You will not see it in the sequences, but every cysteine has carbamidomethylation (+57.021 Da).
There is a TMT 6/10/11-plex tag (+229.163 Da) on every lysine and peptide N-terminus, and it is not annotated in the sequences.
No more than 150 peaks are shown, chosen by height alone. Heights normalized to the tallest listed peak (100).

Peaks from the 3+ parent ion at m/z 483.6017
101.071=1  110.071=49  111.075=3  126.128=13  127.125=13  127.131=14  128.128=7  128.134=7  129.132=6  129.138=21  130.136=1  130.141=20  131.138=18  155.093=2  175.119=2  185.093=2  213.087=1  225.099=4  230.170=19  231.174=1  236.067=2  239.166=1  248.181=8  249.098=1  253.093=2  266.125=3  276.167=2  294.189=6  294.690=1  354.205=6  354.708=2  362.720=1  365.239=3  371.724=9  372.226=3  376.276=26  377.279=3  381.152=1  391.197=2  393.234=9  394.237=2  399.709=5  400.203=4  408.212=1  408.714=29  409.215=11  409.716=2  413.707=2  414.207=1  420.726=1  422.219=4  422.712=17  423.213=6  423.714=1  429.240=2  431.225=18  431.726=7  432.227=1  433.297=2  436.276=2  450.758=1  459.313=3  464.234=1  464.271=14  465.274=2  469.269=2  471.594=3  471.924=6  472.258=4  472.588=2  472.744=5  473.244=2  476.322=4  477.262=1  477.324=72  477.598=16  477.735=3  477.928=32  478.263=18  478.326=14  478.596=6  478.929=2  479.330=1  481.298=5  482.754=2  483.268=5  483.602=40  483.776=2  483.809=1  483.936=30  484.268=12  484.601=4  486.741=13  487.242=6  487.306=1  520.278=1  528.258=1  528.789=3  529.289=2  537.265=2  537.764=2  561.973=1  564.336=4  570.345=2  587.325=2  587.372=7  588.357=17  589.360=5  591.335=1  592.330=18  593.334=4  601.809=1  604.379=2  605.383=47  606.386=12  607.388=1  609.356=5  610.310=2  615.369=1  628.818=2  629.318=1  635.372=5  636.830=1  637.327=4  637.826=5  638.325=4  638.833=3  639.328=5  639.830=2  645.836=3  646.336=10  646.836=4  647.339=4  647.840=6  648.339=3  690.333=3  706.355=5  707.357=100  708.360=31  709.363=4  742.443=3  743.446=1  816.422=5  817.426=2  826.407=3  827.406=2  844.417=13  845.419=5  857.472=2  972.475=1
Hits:
1. YAQDHQTK 0.99
Modified residues: only the fixed ones
Calculated mass: 1447.7825 Da
Precursor mass error: +0.5 ppm
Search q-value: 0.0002
Taxon: Chaetomium thermophilum
Peaks accounted for: [(376.276, "y1+"), (477.324, "y2+"), (239.166, "y2++"), (605.383, "y3+"), (742.443, "y4+"), (371.724, "y4++"), (857.472, "y5+"), (429.240, "y5++"), (528.789, "y7++"), (393.234, "b1+"), (464.271, "b2+"), (592.330, "b3+"), (707.357, "b4+"), (844.417, "b5+"), (422.712, "b5++"), (972.475, "b6+"), (486.741, "b6++"), (537.265, "b7++"), (459.313, "y2-H2O+"), (587.372, "y3-H2O+"), (588.357, "y3-NH3+"), (294.189, "y3-H2O++"), (362.720, "y4-H2O++"), (420.726, "y5-NH3++"), (520.278, "y7-NH3++"), (690.333, "b4-NH3+"), (826.407, "b5-H2O+"), (413.707, "b5-H2O++"), (477.735, "b6-H2O++"), (528.258, "b7-H2O++"), (365.239, "a1+"), (436.276, "a2+"), (564.336, "a3+"), (816.422, "a5+"), (477.598, "precursor-H2O+++"), (477.928, "precursor-NH3+++"), (483.602, "precursor+++"), (225.099, "internal DH-CO"), (253.093, "internal DH"), (266.125, "internal HQ"), (381.152, "internal QDH"), (101.071, "imm(Q)"), (110.071, "imm(H)"), (230.170, "tag ion"), (126.128, "reporter ion"), (127.125, "reporter ion"), (127.131, "reporter ion"), (128.128, "reporter ion"), (128.134, "reporter ion"), (129.132, "reporter ion"), (129.138, "reporter ion"), (130.136, "reporter ion"), (130.141, "reporter ion"), (131.138, "reporter ion"), (111.075, "imm(H) iso1"), (231.174, "tag ion iso1"), (294.690, "y3-H2O++ iso1"), (372.226, "y4++ iso1"), (377.279, "y1+ iso1"), (394.237, "b1+ iso1"), (414.207, "b5-H2O++ iso1"), (423.213, "b5++ iso1"), (423.714, "b5++ iso2"), (465.274, "b2+ iso1"), (478.263, "precursor-NH3+++ iso1"), (478.596, "precursor-NH3+++ iso2"), (478.929, "precursor-NH3+++ iso3"), (483.936, "precursor+++ iso1"), (484.268, "precursor+++ iso2"), (484.601, "precursor+++ iso3"), (487.242, "b6++ iso1"), (529.289, "y7++ iso1"), (537.764, "b7++ iso1"), (589.360, "y3-NH3+ iso1"), (593.334, "b3+ iso1"), (606.386, "y3+ iso1"), (607.388, "y3+ iso2"), (708.360, "b4+ iso1"), (709.363, "b4+ iso2"), (743.446, "y4+ iso1"), (817.426, "a5+ iso1"), (827.406, "b5-H2O+ iso1"), (845.419, "b5+ iso1")]

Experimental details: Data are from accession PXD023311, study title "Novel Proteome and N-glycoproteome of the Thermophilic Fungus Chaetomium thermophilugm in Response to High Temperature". The sample comes from Thermochaetoides thermophila. Peptides were generated by digestion with trypsin. Spectra were recorded on Q Exactive Plus using HCD fragmentation.